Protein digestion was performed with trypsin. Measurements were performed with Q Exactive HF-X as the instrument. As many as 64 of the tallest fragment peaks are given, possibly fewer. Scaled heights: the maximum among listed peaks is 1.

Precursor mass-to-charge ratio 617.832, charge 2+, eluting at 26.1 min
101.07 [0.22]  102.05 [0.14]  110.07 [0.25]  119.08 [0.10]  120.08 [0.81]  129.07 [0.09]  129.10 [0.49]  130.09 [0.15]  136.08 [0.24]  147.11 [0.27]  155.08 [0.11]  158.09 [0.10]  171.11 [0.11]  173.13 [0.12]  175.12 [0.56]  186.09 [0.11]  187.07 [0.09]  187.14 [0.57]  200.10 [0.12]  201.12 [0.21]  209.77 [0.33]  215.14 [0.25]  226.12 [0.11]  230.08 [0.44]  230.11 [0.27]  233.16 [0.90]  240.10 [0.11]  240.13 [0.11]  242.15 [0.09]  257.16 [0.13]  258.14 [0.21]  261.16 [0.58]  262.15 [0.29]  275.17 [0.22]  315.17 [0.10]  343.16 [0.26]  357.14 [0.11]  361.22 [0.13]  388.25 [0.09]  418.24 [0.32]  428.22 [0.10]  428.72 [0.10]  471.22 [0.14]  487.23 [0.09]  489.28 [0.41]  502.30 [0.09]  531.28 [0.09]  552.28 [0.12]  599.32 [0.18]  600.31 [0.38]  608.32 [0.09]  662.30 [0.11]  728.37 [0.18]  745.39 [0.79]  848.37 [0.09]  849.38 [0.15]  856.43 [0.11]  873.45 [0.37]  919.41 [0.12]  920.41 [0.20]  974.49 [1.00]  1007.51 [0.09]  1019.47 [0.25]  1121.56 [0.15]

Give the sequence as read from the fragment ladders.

The precursor ion at m/z 617.832 carries charge 2+, so its neutral mass is 1233.649 Da.

y ions in order from the C-terminus, measured from water plus a proton (19.018):
y1 175.12: +156.10 = R
y2 262.15: +87.03 = S
y3 361.22: +99.07 = V
y4 418.24: +57.02 = G
y5 489.28: +71.04 = A
y7 745.39: +256.11 = possibly Q + Q
y8 873.45: +128.06 = Q
y9 974.49: +101.04 = T
y10 1121.56: +147.07 = F
From the final y ion to the whole peptide (MH+): 113.10 = L/I

Putting the steps together: LFTQ[gap 256.11]AGVSR. This is not a full sequence. Each L may be isoleucine.

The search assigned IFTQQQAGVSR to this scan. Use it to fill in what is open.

- QQ: calculated 256.117, observed 256.11
Total: 1233.647 Da calculated, 1233.649 Da from the precursor.

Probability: 99%
Identified fragments:
175.12 → y1+
262.15 → y2+
361.22 → y3+
418.24 → y4+
489.28 → y5+
745.39 → y7+
873.45 → y8+
974.49 → y9+
1121.56 → y10+
261.16 → b2+
158.09 → y1-NH3+
599.32 → y6-H2O+
428.22 → y8-H2O++
428.72 → y8-NH3++
552.28 → y10-H2O++
600.31 → b5-H2O+
728.37 → b6-H2O+
856.43 → b8-H2O+
233.16 → a2+
129.07 → int. AG
200.10 → int. QA
230.11 → int. TQ
315.17 → int. AGVS
101.07 → immonium Q
120.08 → immonium F